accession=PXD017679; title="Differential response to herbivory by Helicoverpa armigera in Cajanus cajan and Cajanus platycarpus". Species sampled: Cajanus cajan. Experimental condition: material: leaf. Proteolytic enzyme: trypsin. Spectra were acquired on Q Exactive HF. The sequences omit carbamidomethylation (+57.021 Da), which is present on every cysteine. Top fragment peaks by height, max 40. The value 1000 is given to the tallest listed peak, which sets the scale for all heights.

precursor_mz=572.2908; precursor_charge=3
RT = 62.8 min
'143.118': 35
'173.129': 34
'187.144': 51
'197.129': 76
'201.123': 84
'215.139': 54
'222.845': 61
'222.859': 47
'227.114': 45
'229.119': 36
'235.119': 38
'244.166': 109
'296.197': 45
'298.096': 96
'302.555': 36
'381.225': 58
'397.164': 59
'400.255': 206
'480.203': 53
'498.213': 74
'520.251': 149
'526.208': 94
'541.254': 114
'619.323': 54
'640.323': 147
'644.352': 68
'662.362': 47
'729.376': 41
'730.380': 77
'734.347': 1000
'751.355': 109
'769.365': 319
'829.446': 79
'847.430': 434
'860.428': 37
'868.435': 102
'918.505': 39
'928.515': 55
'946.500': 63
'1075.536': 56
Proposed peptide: SRFEVDLVEVCHPK
Confidence: high, 99%
Modifications: only the fixed ones; Monoisotopic mass: 1713.8508 Da; Share of listed intensity explained: 73%; Backbone bonds with an ion: 9 of 13; Taxon: Cajanus cajan; Precursor neutral mass: 1713.851 Da; Residues the ladder does not order: S1-E4, P13-K14
Fragment matches:
201.123 → int EV-CO
227.114 → b2-NH3
229.119 → int EV
235.119 → int HP
244.166 → y2
298.096 → int CH
381.225 → y3
397.164 → int VCH
520.251 → b4
526.208 → int EVCH
541.254 → y4
619.323 → b5
640.323 → y5
734.347 → b6
751.355 → y6-H2O
769.365 → y6
847.430 → b7
868.435 → y7
918.505 → a8
946.500 → b8
1075.536 → b9